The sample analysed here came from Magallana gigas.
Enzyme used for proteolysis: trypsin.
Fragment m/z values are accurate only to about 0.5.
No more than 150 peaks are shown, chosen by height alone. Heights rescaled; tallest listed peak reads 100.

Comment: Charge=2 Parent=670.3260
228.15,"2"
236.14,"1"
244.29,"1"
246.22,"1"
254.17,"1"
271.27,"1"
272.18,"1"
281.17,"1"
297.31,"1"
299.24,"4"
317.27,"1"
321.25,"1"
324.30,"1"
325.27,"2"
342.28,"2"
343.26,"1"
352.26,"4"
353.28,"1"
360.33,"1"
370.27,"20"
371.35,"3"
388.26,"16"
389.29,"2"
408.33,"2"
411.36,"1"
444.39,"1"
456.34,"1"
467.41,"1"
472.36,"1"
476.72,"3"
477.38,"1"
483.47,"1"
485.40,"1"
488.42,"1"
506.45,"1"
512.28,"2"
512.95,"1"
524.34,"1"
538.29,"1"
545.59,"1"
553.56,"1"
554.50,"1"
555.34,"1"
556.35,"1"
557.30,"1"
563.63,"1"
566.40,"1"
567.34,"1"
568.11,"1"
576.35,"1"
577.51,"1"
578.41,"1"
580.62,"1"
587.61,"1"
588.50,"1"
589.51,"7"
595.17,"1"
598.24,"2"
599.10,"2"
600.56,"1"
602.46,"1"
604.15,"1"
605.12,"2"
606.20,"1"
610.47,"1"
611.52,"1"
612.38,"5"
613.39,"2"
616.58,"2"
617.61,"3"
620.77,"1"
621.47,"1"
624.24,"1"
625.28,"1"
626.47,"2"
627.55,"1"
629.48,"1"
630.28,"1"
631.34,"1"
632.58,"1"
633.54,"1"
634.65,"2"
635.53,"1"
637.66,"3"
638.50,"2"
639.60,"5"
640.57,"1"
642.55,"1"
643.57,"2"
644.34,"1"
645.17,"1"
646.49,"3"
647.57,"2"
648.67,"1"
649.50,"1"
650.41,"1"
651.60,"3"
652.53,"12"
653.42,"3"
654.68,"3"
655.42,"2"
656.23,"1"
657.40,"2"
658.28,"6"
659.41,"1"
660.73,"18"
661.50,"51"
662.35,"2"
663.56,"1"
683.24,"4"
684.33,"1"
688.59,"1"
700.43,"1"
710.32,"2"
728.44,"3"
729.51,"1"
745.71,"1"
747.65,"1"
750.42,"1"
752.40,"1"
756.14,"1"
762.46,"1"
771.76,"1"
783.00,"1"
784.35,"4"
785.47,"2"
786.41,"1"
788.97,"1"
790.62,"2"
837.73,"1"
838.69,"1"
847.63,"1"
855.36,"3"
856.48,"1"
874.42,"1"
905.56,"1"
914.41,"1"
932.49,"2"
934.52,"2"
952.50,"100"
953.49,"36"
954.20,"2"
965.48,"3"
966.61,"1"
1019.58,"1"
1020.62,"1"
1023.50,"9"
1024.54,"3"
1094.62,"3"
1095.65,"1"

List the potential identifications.
SGTAAPATAGFSSSK [very strong]

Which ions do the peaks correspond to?
299.24 is b4-H2O; 370.27 is b5-H2O; 371.35 is b5-H2O isotope; 388.26 is b5; 389.29 is b5 isotope; 408.33 is y4; 476.72 is y10 2+; 612.38 is y6; 613.39 is y6 isotope; 657.40 is b8; 661.50 is p-H2O 2+; 710.32 is b9-H2O; 728.44 is b9; 729.51 is b9 isotope; 784.35 is y8; 855.36 is y9; 856.48 is y9 isotope; 952.50 is y10; 953.49 is y10 isotope; 1023.50 is y11; 1024.54 is y11 isotope; 1094.62 is y12; 1095.65 is y12 isotope

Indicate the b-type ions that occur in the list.
b5, b8 and b9.